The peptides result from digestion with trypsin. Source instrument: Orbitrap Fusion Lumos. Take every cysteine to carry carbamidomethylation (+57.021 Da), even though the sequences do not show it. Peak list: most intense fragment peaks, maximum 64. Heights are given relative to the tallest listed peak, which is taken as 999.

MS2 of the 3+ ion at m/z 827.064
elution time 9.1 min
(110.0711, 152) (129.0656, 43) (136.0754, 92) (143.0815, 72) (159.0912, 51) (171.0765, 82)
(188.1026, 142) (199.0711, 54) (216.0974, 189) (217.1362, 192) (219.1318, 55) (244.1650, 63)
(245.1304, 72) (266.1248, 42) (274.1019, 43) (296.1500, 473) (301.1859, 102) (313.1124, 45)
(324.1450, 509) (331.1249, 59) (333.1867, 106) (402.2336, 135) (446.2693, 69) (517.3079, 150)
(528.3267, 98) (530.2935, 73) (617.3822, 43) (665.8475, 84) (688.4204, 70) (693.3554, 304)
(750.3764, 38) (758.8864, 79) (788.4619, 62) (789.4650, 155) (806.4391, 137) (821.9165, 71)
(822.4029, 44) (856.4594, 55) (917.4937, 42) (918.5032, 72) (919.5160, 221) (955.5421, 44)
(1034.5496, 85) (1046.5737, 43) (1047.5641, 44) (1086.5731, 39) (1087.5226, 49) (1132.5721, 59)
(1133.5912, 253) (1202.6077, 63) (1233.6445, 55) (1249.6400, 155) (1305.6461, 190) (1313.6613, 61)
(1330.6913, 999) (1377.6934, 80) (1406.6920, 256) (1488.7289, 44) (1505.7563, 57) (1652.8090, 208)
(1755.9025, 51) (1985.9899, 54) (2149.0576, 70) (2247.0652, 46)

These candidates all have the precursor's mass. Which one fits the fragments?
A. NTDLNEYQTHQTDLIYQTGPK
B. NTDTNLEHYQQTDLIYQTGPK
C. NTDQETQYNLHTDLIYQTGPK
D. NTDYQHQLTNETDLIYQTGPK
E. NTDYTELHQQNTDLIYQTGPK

E
Ion matches (b and y): 11 for A, 11 for B, 11 for C, 12 for D and 17 for E.

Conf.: very high
Peak assignments: 110.0711 [imm(H)]; 136.0754 [imm(Y)]; 188.1026 [a2]; 199.0711 [b2-NH3]; 216.0974 [b2]; 244.1650 [y2]; 301.1859 [y3]; 313.1124 [b3-H2O]; 331.1249 [b3]; 402.2336 [y4]; 530.2935 [y5]; 693.3554 [y6]; 806.4391 [y7]; 821.9165 [y14++]; 919.5160 [y8]; 1034.5496 [y9]; 1249.6400 [y11]; 1377.6934 [y12]; 1488.7289 [y13-NH3]; 1505.7563 [y13]; 1755.9025 [y15]; 1985.9899 [y17]; 2149.0576 [y18]; 2247.0652 [y19-NH3]